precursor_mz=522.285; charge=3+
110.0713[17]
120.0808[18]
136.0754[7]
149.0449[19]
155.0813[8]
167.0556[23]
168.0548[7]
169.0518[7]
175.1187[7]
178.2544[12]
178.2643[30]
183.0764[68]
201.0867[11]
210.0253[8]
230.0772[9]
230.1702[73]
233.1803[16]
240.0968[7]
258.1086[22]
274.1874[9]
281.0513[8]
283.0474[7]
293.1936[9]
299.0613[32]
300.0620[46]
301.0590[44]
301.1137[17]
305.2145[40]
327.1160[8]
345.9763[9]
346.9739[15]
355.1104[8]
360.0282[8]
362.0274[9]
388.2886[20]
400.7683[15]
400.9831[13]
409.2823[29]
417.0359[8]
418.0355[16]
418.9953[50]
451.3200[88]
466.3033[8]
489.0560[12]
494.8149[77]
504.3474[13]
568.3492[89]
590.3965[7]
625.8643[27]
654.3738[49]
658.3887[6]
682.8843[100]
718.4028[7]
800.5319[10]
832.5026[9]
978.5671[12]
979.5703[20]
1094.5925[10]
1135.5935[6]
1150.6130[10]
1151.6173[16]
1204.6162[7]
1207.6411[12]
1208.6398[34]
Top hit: (+42.01)-SAGGDFGNPLRK(+304.21)
Probability correct: 0.99
Modifications: acetylation on the N-terminus and a TMTpro tag on K12 | Chemical formula: C62[13C]7H110N18[15N]2O21
Peak identities:
| m/z | ion |
|---|---|
| 120.0808 | imm(F) |
| 183.0764 | b2-H2O |
| 201.0867 | b2 |
| 230.0772 | internal-GGD |
| 240.0968 | b3-H2O |
| 258.1086 | b3 |
| 301.1137 | internal-AGGD |
| 305.2145 | tag ion |
| 400.7683 | y4-NH3^2 |
| 409.2823 | y4^2 |
| 451.3200 | y1 |
| 466.3033 | y5^2 |
| 494.8149 | y6^2 |
| 568.3492 | y7^2 |
| 590.3965 | y2-NH3 |
| 625.8643 | y8^2 |
| 654.3738 | y9^2 |
| 682.8843 | y10^2 |
| 718.4028 | y11^2 |
| 800.5319 | y4-NH3 |

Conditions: Source species: Mus musculus. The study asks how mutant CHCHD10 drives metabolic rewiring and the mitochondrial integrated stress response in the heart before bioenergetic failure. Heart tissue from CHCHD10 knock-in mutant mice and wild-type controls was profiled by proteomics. Sample details: material: heart. Protein digestion was performed with trypsin. The instrument was Orbitrap Fusion Lumos, and the fragmentation method was HCD.